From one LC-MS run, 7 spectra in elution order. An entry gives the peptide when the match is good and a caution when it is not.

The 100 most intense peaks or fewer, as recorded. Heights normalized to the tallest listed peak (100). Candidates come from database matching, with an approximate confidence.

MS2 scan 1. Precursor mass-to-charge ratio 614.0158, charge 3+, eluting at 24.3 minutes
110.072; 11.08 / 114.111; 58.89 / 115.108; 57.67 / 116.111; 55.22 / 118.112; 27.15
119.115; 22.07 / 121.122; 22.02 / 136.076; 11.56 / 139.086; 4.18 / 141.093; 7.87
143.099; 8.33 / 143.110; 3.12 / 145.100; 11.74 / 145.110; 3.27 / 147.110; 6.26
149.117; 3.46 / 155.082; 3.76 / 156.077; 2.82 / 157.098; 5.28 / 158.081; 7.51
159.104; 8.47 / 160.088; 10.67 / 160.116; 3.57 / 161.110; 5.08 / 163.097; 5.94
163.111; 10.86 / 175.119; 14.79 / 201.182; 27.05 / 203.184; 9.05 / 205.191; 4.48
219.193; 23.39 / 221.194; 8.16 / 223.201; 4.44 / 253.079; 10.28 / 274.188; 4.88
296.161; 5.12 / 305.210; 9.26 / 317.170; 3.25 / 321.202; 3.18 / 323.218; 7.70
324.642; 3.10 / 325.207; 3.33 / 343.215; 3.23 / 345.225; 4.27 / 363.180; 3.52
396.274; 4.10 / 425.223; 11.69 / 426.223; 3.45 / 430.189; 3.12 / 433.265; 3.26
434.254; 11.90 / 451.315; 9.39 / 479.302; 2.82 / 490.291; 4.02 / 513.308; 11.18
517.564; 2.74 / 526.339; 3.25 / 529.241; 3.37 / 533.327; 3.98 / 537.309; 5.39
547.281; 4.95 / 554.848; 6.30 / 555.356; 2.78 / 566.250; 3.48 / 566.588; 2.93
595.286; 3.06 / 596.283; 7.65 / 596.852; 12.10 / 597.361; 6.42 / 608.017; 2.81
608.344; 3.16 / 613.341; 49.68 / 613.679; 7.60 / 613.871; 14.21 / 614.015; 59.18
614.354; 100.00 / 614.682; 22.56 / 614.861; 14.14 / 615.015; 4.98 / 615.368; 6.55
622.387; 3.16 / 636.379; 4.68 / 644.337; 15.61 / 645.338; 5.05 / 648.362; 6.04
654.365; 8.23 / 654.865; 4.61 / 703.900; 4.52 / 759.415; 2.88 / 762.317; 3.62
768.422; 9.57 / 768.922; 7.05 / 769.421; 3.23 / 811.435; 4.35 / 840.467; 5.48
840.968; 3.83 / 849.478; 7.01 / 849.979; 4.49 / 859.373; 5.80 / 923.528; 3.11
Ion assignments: 175.119 -> y1, 396.274 -> y4^2+, 596.852 -> y8^2+, 654.365 -> y9^2+, 703.900 -> y10^2+, 434.254 -> b1, 533.327 -> b2, 608.017 -> parent-H2O^3+, 608.344 -> parent-NH3^3+, 614.015 -> parent^3+, 114.111 -> reporter ion, 115.108 -> reporter ion, 116.111 -> reporter ion, 118.112 -> reporter ion, 119.115 -> reporter ion, 121.122 -> reporter ion, 614.354 -> parent^3+ 13C, 654.865 -> y9^2+ 13C
Proposed peptide: [+304.2054]-EVN[+0.9840]SNAEALK[+304.2054]R
Chance of being right: 0.45
Not ruled out: another sequence or form (prob. 0.55)

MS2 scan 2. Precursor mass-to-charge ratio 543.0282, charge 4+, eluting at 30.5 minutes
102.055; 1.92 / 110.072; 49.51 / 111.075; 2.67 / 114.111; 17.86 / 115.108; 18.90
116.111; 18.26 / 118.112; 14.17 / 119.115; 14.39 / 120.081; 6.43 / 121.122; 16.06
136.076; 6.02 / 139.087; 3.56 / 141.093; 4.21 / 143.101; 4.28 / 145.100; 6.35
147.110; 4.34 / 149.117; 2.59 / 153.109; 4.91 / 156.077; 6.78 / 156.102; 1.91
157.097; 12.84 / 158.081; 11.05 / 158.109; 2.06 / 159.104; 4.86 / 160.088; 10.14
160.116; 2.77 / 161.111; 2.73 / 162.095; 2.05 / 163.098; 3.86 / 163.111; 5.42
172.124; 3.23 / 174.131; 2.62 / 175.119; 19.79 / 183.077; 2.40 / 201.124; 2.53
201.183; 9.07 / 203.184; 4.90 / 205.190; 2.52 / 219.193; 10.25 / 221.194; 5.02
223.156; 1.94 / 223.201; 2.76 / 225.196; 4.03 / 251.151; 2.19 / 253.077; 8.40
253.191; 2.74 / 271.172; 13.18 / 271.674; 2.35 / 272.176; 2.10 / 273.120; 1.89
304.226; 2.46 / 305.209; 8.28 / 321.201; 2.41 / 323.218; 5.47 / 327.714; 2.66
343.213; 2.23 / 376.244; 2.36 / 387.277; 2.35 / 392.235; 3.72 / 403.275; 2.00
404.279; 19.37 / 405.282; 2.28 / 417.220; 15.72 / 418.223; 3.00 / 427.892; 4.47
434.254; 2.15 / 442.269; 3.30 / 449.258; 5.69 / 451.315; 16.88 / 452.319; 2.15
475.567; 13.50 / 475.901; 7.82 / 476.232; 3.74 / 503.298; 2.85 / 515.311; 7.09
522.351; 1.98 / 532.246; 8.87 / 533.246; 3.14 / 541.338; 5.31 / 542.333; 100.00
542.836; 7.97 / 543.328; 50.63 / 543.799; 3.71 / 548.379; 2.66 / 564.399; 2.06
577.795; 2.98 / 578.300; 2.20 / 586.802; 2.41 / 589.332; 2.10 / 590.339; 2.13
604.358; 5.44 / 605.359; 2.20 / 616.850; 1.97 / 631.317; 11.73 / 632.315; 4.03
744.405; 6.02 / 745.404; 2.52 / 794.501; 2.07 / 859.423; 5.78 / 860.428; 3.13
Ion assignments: 175.119 -> y1, 417.220 -> y4, 532.246 -> y5, 631.317 -> y6, 744.405 -> y7, 859.423 -> y8, 404.279 -> b1, 541.338 -> b2, 271.172 -> b2^2+, 327.714 -> b3^2+, 392.235 -> b4^2+, 449.258 -> b5^2+, 586.802 -> b8^2+, 475.567 -> b10^3+, 577.795 -> b8-H2O^2+, 102.055 -> imm E, 110.072 -> imm H, 114.111 -> reporter ion, 115.108 -> reporter ion, 116.111 -> reporter ion, 118.112 -> reporter ion, 119.115 -> reporter ion, 121.122 -> reporter ion, 111.075 -> imm H 13C, 271.674 -> b2^2+ 13C, 405.282 -> b1 13C, 418.223 -> y4 13C, 475.901 -> b10^3+ 13C, 476.232 -> b10^3+ 13C2, 533.246 -> y5 13C, 578.300 -> b8-H2O^2+ 13C, 632.315 -> y6 13C, 745.404 -> y7 13C, 860.428 -> y8 13C
Proposed peptide: [+304.2054]-VHLENMGSHDIVDGNAR with an M+1 precursor
Chance of being right: 0.99
Not ruled out: none found
Stretches of unproven order: M6-S8, G14-A16

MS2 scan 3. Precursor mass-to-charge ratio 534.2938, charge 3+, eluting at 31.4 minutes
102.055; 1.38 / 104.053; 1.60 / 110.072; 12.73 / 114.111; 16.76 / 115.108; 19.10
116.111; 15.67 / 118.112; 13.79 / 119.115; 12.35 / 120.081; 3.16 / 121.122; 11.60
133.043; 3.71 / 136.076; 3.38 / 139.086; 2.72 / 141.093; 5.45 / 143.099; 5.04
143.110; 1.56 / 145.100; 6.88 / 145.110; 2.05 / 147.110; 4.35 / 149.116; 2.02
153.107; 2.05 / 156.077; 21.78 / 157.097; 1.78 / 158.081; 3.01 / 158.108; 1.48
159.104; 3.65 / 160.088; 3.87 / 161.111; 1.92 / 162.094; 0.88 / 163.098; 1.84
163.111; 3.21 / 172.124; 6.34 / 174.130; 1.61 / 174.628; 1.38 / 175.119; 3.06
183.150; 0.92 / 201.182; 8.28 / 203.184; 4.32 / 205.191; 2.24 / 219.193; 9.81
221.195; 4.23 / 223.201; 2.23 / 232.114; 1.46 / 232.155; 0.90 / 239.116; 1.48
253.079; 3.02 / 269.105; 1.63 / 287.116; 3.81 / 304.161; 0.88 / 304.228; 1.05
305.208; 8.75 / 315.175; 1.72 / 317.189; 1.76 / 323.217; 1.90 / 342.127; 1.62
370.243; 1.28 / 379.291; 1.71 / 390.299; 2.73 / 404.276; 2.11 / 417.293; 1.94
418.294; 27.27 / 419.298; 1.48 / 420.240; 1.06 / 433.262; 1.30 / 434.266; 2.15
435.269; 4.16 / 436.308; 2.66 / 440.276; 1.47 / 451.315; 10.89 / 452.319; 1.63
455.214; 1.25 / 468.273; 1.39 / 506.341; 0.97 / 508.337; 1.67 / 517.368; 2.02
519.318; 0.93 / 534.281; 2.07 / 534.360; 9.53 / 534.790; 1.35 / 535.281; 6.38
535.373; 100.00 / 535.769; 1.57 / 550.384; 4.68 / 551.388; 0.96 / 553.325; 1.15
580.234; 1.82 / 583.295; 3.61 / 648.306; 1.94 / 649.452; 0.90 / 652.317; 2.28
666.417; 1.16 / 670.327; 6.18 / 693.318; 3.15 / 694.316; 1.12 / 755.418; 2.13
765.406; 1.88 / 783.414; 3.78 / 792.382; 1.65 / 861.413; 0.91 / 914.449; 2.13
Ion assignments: 451.315 -> y1, 550.384 -> y2, 649.452 -> y3, 239.116 -> b2, 580.234 -> b5, 693.318 -> b6, 792.382 -> b7, 102.055 -> imm E, 110.072 -> imm H, 133.043 -> imm C(cam), 305.208 -> tag ion, 114.111 -> reporter ion, 115.108 -> reporter ion, 116.111 -> reporter ion, 118.112 -> reporter ion, 119.115 -> reporter ion, 121.122 -> reporter ion, 452.319 -> y1 13C, 551.388 -> y2 13C, 694.316 -> b6 13C
Proposed peptide: THPDEIVC[+57.0215]VVK[+304.2054]
Chance of being right: 0.80
Not ruled out: another sequence or form (prob. 0.20)

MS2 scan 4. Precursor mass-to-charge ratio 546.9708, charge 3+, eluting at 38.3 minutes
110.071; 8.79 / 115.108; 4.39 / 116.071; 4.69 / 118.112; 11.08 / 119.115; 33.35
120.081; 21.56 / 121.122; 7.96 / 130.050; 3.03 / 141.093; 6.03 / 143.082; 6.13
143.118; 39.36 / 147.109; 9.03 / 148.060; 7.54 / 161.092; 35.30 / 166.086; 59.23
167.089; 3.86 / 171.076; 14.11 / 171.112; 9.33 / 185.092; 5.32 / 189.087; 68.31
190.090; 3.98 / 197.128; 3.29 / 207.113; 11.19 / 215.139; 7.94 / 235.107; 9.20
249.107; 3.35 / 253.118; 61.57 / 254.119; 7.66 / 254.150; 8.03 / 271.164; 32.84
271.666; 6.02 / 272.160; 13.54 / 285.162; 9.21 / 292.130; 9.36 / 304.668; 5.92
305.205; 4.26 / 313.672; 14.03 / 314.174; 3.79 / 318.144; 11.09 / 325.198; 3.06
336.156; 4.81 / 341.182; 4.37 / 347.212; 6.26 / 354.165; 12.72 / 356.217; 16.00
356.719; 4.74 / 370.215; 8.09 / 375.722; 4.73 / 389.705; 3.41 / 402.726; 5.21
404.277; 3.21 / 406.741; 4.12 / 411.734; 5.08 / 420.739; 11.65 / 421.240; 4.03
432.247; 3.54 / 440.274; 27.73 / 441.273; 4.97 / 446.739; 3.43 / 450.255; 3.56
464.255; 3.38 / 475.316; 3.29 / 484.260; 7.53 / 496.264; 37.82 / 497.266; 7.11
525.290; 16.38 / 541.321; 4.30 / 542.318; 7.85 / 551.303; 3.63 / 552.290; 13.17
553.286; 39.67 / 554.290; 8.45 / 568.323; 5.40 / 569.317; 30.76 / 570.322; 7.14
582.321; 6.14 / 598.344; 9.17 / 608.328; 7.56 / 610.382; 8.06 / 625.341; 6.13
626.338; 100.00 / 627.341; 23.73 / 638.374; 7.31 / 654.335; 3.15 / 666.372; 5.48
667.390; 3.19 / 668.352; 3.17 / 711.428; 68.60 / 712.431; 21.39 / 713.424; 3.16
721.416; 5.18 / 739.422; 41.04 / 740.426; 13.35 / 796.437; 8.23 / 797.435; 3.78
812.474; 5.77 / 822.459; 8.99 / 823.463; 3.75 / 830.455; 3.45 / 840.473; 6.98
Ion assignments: none
Proposed peptide: unidentified

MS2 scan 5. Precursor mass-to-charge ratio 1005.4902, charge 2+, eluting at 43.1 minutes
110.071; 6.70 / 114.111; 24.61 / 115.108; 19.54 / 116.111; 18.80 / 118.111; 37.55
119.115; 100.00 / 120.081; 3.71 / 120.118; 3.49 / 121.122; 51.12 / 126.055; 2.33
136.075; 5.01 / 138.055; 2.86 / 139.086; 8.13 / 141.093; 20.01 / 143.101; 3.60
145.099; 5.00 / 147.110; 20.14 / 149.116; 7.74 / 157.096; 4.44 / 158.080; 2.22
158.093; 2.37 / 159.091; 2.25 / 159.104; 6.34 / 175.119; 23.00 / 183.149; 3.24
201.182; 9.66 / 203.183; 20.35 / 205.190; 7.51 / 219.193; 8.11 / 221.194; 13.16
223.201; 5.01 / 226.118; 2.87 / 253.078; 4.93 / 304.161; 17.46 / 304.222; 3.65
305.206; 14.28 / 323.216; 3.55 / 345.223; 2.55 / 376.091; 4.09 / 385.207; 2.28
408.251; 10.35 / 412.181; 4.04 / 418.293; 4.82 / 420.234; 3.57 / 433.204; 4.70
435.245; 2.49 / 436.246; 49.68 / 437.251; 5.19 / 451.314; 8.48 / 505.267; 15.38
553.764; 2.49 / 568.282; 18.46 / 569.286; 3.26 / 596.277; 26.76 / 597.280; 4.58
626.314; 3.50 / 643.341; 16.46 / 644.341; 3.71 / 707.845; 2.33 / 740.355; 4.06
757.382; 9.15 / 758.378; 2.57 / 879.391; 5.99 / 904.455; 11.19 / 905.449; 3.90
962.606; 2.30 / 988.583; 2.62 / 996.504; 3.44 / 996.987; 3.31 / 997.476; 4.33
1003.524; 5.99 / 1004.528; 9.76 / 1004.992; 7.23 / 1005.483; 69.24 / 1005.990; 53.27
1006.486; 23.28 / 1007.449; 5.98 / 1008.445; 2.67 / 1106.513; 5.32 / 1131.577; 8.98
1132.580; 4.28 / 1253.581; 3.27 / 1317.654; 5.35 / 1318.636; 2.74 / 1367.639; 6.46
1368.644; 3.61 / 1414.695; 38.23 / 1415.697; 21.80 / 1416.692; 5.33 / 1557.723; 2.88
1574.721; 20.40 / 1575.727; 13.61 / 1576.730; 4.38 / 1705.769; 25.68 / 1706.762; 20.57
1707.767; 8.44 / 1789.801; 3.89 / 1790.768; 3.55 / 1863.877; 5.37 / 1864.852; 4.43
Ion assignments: 175.119 -> y1, 304.161 -> y2, 433.204 -> y3, 643.341 -> y5, 757.382 -> y6, 904.455 -> y7, 1003.524 -> y8, 1131.577 -> y9, 1317.654 -> y11, 1414.695 -> y12, 707.845 -> y12^2+, 1574.721 -> y13, 436.246 -> b1, 596.277 -> b2, 879.391 -> b5, 1007.449 -> b6, 1106.513 -> b7, 1253.581 -> b8, 1367.639 -> b9, 158.093 -> y1-NH3, 626.314 -> y5-NH3, 740.355 -> y6-NH3, 1557.723 -> y13-NH3, 408.251 -> a1, 568.282 -> a2, 996.504 -> parent-H2O^2+, 996.987 -> parent-NH3^2+, 1005.483 -> parent^2+, 412.181 -> int(PGEQ), 114.111 -> reporter ion, 115.108 -> reporter ion, 116.111 -> reporter ion, 118.111 -> reporter ion, 119.115 -> reporter ion, 120.118 -> reporter ion, 121.122 -> reporter ion, 437.251 -> b1 13C, 569.286 -> a2 13C, 597.280 -> b2 13C, 644.341 -> y5 13C, 1005.990 -> parent^2+ 13C, 1006.486 -> parent^2+ 13C2, 1008.445 -> b6 13C, 1132.580 -> y9 13C, 1368.644 -> b9 13C, 1415.697 -> y12 13C, 1416.692 -> y12 13C2, 1575.727 -> y13 13C, 1576.730 -> y13 13C2
Proposed peptide: [+304.2054]-MC[+57.0215]PGEQVFNPIEER
Chance of being right: 0.99
Not ruled out: none found
Stretches of unproven order: G4-E5, P10-I11

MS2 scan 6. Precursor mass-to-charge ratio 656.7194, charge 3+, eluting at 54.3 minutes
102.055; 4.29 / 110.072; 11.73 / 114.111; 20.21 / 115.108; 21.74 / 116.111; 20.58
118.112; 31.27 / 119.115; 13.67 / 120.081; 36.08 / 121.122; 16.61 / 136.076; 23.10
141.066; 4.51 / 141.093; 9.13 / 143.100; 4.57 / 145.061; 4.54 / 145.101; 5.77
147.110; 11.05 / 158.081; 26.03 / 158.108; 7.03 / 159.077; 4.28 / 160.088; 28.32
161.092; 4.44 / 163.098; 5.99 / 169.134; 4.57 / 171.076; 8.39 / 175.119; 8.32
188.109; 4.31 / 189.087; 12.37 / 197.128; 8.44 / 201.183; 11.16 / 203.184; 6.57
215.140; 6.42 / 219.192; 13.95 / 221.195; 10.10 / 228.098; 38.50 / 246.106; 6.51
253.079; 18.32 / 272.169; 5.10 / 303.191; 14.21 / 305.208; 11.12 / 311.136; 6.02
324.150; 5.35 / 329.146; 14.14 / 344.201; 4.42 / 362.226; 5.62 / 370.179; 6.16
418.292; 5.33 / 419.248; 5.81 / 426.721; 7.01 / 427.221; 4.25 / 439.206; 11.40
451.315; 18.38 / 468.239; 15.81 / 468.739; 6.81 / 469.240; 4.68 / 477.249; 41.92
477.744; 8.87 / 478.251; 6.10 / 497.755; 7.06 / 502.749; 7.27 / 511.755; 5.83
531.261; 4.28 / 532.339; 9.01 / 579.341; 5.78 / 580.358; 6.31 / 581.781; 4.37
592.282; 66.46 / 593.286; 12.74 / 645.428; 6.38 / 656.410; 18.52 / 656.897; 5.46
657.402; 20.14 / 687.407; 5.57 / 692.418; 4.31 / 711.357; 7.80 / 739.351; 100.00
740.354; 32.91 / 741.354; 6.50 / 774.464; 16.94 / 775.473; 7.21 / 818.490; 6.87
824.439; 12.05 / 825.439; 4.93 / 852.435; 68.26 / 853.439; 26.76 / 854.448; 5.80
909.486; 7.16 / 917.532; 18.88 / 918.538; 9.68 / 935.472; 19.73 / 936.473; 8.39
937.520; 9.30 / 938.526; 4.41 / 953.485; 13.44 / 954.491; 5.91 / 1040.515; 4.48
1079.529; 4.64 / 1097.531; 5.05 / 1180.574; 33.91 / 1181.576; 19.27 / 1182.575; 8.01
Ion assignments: 175.119 -> y1, 272.169 -> y2, 579.341 -> y5, 692.418 -> y6, 917.532 -> y8, 419.248 -> b1, 532.339 -> b2, 645.428 -> b3, 774.464 -> b4, 937.520 -> b5, 102.055 -> imm E, 110.072 -> imm H, 136.076 -> imm Y, 114.111 -> reporter ion, 115.108 -> reporter ion, 116.111 -> reporter ion, 118.112 -> reporter ion, 119.115 -> reporter ion, 121.122 -> reporter ion, 775.473 -> b4 13C, 918.538 -> y8 13C, 938.526 -> b5 13C
Proposed peptide: [+304.2054]-NLLEYLPQLGHIPR with an M+1 precursor
Chance of being right: 0.80
Not ruled out: another sequence or form (prob. 0.20)

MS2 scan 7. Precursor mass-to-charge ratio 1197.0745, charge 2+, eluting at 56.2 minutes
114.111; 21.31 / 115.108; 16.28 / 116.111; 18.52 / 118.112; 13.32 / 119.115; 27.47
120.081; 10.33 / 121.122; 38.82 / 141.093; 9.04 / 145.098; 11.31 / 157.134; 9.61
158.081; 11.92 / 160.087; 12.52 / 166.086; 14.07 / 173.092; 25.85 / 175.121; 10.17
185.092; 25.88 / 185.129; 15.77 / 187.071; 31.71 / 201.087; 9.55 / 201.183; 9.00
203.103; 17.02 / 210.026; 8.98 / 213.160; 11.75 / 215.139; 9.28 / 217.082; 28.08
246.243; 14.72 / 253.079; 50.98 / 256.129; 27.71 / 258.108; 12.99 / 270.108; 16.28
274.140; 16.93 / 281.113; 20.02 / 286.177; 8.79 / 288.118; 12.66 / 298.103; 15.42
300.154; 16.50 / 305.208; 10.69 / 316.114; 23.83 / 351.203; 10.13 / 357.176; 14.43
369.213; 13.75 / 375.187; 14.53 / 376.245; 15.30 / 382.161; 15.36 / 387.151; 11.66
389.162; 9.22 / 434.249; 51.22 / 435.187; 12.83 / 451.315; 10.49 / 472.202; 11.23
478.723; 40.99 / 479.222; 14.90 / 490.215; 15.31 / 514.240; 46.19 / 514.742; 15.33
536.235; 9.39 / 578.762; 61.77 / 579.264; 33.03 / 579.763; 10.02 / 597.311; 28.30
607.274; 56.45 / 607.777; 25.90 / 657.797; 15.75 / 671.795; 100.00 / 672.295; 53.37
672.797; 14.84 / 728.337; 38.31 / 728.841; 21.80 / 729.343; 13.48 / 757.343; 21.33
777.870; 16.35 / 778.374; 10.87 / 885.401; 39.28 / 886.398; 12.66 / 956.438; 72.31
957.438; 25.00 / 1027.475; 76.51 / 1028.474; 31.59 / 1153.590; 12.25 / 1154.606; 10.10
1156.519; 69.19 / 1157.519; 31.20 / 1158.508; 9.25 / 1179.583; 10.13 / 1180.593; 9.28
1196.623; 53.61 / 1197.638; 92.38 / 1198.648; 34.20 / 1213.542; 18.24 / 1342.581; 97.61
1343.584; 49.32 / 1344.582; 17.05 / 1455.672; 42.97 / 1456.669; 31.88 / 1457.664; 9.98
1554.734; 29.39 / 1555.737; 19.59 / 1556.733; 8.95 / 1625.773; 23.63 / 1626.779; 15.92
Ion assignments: 166.086 -> y1, 281.113 -> y2, 382.161 -> y3, 434.249 -> b1, 597.311 -> b2, 757.343 -> b3, 885.401 -> b4, 956.438 -> b5, 1027.475 -> b6, 1156.519 -> b7, 1213.542 -> b8, 1342.581 -> b9, 1455.672 -> b10, 1554.734 -> b11, 1625.773 -> b12, 435.187 -> y4-H2O, 536.235 -> y5-H2O, 256.129 -> int(TTA-H2O), 258.108 -> int(AEG), 270.108 -> int(ATD-H2O), 274.140 -> int(TTA), 286.177 -> int(AIT), 288.118 -> int(ATD), 298.103 -> int(EGE-H2O), 300.154 -> int(GEL), 316.114 -> int(EGE), 375.187 -> int(TTAT), 387.151 -> int(AEGE), 389.162 -> int(TATD), 114.111 -> reporter ion, 115.108 -> reporter ion, 116.111 -> reporter ion, 118.112 -> reporter ion, 119.115 -> reporter ion, 121.122 -> reporter ion, 886.398 -> b4 13C, 957.438 -> b5 13C, 1028.474 -> b6 13C, 1157.519 -> b7 13C, 1343.584 -> b9 13C, 1344.582 -> b9 13C2, 1456.669 -> b10 13C, 1457.664 -> b10 13C2, 1555.737 -> b11 13C, 1556.733 -> b11 13C2, 1626.779 -> b12 13C
Proposed peptide: [+304.2054]-EYC[+57.0215]QAAEGELVAITTATDF
Chance of being right: 0.99
Not ruled out: none found
Stretches of unproven order: I13-A16

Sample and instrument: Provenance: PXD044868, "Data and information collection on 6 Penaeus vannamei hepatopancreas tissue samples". Sample organism: Penaeus vannamei. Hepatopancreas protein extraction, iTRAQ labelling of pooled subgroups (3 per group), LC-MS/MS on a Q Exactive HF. Conditions of this sample: material: hepatopancreas; treatment: white spot syndrome virus infection; time: 12 h post infection. Digestion protease: trypsin. Instrument for these spectra: Q Exactive HF.